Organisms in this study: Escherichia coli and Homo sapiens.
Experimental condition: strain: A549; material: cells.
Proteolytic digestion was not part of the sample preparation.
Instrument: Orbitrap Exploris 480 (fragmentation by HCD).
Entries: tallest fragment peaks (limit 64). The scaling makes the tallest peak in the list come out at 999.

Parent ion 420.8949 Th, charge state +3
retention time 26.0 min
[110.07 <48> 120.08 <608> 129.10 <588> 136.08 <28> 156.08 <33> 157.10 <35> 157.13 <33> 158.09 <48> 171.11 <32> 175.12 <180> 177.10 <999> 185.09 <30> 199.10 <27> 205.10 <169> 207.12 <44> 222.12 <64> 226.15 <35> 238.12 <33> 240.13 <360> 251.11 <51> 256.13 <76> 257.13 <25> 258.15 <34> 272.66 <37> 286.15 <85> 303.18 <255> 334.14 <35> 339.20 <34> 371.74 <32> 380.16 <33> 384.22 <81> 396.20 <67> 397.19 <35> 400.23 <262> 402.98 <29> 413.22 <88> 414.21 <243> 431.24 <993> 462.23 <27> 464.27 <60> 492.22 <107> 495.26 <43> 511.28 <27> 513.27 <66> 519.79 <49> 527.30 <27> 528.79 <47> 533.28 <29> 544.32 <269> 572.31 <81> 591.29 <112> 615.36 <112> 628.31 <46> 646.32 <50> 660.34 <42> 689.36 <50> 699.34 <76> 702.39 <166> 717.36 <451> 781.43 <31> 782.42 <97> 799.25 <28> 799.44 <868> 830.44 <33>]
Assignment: GFEKPSAIQQR
P(correct): 0.99
Elemental formula: C55H89N17O17
Monoisotopic mass: 1259.6622 Da
Error: +0.5 ppm
Explained intensity: 79%
Cleavages seen: 9 of 10
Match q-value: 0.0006
Residues the ladder does not order: G1-F2
Identified fragments:
120.08	immonium F
157.10	int. PS-CO
158.09	y(1)-NH3
175.12	y(1)
177.10	a(2)
185.09	int. PS
205.10	b(2)
226.15	int. KP
238.12	int. PSA-H2O
240.13	int. EK-H2O
256.13	int. PSA
258.15	int. EK
272.66	y(4)(2+)
286.15	y(2)-NH3
303.18	y(2)
334.14	b(3)
384.22	int. KPSA
400.23	y(7)(2+)
414.21	y(3)-NH3
431.24	y(3)
462.23	b(4)
464.27	y(8)(2+)
519.79	y(9)-H2O(2+)
527.30	y(4)-NH3
528.79	y(9)(2+)
544.32	y(4)
615.36	y(5)
628.31	b(6)-H2O
646.32	b(6)
689.36	a(7)
699.34	b(7)-H2O
702.39	y(6)
717.36	b(7)
781.43	y(7)-H2O
782.42	y(7)-NH3
799.44	y(7)
830.44	b(8)